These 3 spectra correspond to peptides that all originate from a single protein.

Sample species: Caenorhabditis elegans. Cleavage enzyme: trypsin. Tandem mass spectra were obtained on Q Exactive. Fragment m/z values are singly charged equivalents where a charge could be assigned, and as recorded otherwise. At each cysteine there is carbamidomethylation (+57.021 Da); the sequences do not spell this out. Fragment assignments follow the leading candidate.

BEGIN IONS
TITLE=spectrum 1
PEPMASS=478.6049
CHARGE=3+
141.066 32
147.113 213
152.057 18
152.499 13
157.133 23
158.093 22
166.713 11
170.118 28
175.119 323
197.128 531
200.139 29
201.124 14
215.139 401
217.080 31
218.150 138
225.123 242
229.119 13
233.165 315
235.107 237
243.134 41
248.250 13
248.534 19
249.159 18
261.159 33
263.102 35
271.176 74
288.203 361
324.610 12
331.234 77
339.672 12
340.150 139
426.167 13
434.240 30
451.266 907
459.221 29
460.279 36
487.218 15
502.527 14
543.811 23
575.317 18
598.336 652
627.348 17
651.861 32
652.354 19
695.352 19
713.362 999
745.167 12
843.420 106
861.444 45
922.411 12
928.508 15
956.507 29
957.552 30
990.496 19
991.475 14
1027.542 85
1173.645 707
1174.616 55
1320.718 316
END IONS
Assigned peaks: 147.11 -> y1 +K, 218.15 -> y2 +A, 331.23 -> y3 +L, 460.28 -> y4 +E, 543.81 -> y9++, 1173.65 -> y10 +S, 1320.72 -> y11 +F, 261.16 -> b2 +LF, 200.14 -> y2-H2O, 201.12 -> y2-NH3, 651.86 -> y11-H2O++, 652.35 -> y11-NH3++, 459.22 -> b4-H2O, 233.17 -> a2
Peptide: LFSELLRN[Deamidated]ELAK
Assignment confidence: highly likely, 95%

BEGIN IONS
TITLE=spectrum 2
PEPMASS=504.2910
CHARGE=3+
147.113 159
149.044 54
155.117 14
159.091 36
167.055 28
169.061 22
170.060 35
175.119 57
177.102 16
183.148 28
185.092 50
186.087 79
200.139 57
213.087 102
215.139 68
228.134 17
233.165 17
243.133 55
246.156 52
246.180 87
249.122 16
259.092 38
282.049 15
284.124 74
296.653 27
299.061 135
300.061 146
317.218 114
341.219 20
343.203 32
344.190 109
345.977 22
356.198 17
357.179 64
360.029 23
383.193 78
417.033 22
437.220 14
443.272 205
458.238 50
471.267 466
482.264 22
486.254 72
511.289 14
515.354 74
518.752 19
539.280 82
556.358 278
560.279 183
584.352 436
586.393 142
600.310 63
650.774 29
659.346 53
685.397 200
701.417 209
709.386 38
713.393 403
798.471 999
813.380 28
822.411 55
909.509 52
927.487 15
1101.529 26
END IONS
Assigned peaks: 147.11 -> y1 +K, 317.22 -> y3 +GI, 515.35 -> y5 +VV, 586.39 -> y6 +A, 701.42 -> y7 +N[Deamidated], 798.47 -> y8 +P, 471.27 -> b5, 584.35 -> b6 +L, 713.39 -> b7 +E, 909.51 -> y9-H2O, 443.27 -> a5, 556.36 -> a6, 685.40 -> a7, 185.09 -> int PN[Deamidated]-CO, 213.09 -> int PN[Deamidated], 215.14 -> int LE-CO, 228.13 -> int GGI, 243.13 -> int LE, 284.12 -> int PN[Deamidated]A, 341.22 -> int GGIL, 383.19 -> int PN[Deamidated]AV, 482.26 -> int PN[Deamidated]AVV, 539.28 -> int PN[Deamidated]AVVG
Peptide: SRGGILEPN[Deamidated]AVVGIK
Assignment confidence: almost certain, 99%

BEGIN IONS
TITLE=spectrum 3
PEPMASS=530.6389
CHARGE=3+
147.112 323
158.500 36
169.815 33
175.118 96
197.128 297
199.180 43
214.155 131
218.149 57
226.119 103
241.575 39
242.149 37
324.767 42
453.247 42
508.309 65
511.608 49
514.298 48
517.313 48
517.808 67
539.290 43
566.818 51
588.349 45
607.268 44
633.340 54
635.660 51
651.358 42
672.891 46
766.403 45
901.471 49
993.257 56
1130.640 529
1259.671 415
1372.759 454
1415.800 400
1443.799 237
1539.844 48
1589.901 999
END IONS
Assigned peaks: 147.11 -> y1 +K, 218.15 -> y2 +A, 633.34 -> b5, 508.31 -> b8++ +LLR, 1130.64 -> b9 +N[Deamidated], 1259.67 -> b10 +E, 1372.76 -> b11 +L, 1443.80 -> b12 +A, 1415.80 -> y12-H2O, 1589.90 -> parent
Peptide: RLFSELLRN[Deamidated]ELAK
Assignment confidence: highly likely, 90%

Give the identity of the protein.
Acetyl-CoA carboxylase (pod-2, H2L0M0).